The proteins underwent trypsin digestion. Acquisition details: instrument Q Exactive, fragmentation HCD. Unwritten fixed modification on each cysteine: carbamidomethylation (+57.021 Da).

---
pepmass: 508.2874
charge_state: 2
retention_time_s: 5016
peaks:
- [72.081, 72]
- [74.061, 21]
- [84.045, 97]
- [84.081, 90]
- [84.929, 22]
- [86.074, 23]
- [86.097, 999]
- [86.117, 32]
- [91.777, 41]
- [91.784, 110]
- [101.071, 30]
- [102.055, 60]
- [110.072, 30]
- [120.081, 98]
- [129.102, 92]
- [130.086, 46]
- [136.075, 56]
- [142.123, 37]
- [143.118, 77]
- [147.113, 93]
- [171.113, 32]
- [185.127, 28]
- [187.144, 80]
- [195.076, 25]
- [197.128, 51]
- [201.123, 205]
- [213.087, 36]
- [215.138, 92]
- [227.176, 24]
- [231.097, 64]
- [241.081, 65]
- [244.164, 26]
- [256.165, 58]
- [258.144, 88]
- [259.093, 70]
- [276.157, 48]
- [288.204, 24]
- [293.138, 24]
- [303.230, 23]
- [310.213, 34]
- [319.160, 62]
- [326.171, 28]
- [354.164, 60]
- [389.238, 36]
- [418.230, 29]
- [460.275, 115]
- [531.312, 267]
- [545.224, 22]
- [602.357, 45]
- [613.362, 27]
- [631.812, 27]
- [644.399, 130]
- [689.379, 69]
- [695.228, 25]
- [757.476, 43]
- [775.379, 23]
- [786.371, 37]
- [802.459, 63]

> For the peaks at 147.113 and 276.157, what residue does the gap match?
A difference of 129.044 is observed; it matches glutamate (E), residue mass 129.043.

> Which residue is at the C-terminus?
K, that is, lysine.

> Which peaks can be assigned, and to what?
imm(E-H2O) 84.05
imm(K-NH3) 84.08
imm(L/I) 86.10
a1 102.06
y1-H2O 129.10
y1-NH3 130.09
y1 147.11
int. LA 185.13
int. IL 227.18
a2 231.10
b2-H2O 241.08
int. LAA 256.17
y2-H2O 258.14
b2 259.09
y2 276.16
b3-H2O 354.16
y3 389.24
y4 460.28
y5 531.31
y6 644.40
y7 757.48

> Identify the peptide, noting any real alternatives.
EEILAALEK 99%

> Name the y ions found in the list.
y1, y2, y3, y4, y5, y6 and y7.

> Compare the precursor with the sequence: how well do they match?
Calculation gives m/z 508.2871, hence an error of +0.5 ppm.

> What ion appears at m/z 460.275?
What appears at m/z 460.275 is y4, namely the last 4 residues (ALEK), charge 1+.